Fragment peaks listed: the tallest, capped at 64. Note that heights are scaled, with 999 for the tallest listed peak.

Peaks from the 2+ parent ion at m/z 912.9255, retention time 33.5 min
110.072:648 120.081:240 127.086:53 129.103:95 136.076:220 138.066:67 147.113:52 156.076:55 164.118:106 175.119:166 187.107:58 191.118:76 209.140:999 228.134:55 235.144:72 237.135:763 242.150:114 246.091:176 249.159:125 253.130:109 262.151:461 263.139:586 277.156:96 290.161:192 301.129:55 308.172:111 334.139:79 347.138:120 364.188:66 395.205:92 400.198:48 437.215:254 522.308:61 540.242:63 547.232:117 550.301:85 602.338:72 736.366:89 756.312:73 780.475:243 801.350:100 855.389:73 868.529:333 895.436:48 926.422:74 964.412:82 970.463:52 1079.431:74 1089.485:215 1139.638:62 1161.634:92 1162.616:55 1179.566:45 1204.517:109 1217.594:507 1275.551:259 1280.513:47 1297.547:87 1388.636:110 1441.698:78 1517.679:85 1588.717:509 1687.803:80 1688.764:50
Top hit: HVAEIADYAVSEYDSR (99%)
Error: +2.1 ppm
Explained intensity: 55%
Residues the ladder does not order: H1-V2, S11-E12, Y13-D14
Assignments: 110.072 -> imm. H, 136.076 -> imm. Y, 175.119 -> y1, 187.107 -> int(VS), 209.140 -> a2, 237.135 -> b2, 262.151 -> y2, 290.161 -> b3-H2O, 308.172 -> b3, 437.215 -> b4, 522.308 -> a5, 540.242 -> y4, 550.301 -> b5, 736.366 -> b7, 756.312 -> y6, 855.389 -> y7, 926.422 -> y8, 970.463 -> b9, 1089.485 -> y9, 1204.517 -> y10, 1275.551 -> y11, 1388.636 -> y12, 1517.679 -> y13, 1588.717 -> y14

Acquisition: The protein sample was treated with trypsin for digestion. Acquired on Q Exactive.